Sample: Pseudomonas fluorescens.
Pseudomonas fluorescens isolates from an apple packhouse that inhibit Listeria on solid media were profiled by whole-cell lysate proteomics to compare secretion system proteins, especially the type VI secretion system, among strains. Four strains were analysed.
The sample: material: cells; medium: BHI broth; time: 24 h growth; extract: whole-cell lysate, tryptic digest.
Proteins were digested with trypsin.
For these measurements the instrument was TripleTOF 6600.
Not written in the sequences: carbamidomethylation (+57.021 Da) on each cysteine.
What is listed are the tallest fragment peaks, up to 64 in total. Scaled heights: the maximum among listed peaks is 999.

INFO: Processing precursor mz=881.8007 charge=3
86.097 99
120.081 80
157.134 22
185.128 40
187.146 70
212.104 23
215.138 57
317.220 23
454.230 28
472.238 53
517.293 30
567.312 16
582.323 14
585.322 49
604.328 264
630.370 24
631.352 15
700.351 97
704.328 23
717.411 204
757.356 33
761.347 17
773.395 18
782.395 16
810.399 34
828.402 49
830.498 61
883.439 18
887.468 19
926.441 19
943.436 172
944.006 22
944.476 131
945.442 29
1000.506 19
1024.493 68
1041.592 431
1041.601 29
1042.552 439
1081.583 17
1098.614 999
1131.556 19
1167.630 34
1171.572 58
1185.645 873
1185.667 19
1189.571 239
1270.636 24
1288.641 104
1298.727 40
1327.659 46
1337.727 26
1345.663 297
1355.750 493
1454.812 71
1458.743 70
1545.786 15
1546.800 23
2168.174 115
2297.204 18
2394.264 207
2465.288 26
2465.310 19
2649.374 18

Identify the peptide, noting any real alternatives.
- TLADALDGADVFVGLSGPNLLSAEGLK (confidence 0.99)

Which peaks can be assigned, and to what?
| m/z | ion |
|---|---|
| 317.220 | y3 |
| 517.293 | y5 |
| 604.328 | y6 |
| 717.411 | y7 |
| 830.498 | y8 |
| 1041.592 | y10 |
| 1098.614 | y11 |
| 1185.645 | y12 |
| 1298.727 | y13 |
| 1355.750 | y14 |
| 1454.812 | y15 |
| 944.006 | y19++ |
| 215.138 | b2 |
| 472.238 | b5 |
| 585.322 | b6 |
| 700.351 | b7 |
| 828.402 | b9 |
| 943.436 | b10 |
| 1189.571 | b12 |
| 1288.641 | b13 |
| 1345.663 | b14 |
| 1458.743 | b15 |
| 1545.786 | b16 |
| 1081.583 | y11-NH3 |
| 1167.630 | y12-H2O |
| 1337.727 | y14-H2O |
| 454.230 | b5-H2O |
| 567.312 | b6-H2O |
| 810.399 | b9-H2O |
| 1024.493 | b11-H2O |
| 1171.572 | b12-H2O |
| 1270.636 | b13-H2O |
| 1327.659 | b14-H2O |
| 187.146 | a2 |
| 157.134 | int(LA-CO) |
| 185.128 | int(LA) |
| 212.104 | int(PN) |
| 86.097 | imm. L/I |
| 120.081 | imm. F |
| 1546.800 | b16 13C |

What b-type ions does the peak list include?
b2, b5, b6, b7, b9, b10, b12, b13, b14, b15 and b16.

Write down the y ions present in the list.
y3, y5, y6, y7, y8, y10, y11, y12, y13, y14, y15 and y19.

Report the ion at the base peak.
The ion at m/z 1098.614 is y11, corresponding to the last 11 residues (GPNLLSAEGLK), charge 1+.